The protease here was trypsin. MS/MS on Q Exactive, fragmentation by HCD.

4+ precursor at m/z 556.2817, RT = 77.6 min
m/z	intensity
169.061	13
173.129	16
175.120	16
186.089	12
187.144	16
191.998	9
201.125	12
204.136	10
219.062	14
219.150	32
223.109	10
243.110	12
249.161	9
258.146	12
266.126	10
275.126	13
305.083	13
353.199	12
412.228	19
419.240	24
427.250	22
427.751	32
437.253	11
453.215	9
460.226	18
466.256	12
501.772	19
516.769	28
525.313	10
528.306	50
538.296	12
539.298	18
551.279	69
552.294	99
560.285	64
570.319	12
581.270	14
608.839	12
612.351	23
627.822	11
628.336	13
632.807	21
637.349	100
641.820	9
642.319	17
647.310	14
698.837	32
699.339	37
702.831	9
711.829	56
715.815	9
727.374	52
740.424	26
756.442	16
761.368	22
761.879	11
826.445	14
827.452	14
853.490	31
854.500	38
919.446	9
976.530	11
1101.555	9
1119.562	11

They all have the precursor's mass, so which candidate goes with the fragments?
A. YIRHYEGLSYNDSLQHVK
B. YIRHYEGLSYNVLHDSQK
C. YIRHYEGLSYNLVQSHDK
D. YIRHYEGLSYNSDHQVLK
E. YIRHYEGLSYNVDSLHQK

Choose E, YIRHYEGLSYNVDSLHQK.

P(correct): 99%
Assigned peaks:
- 551.279: b9-H2O++
- 560.285: b9++
- 727.374: y6
- 699.339: b11++ 13C
- 698.837: b11++
- 516.769: b8++
- 612.351: y5
- 632.807: b10-H2O++
- 412.228: y3
- 460.226: b7++
- 827.452: y7 13C
- 826.445: y7
- 570.319: b4
- 258.146: y2-NH3
- 1119.562: b9
- 525.313: y4
- 453.215: internal DSLH
- 641.820: b10++
- 919.446: b7
- 249.161: a2
- 1101.555: b9-H2O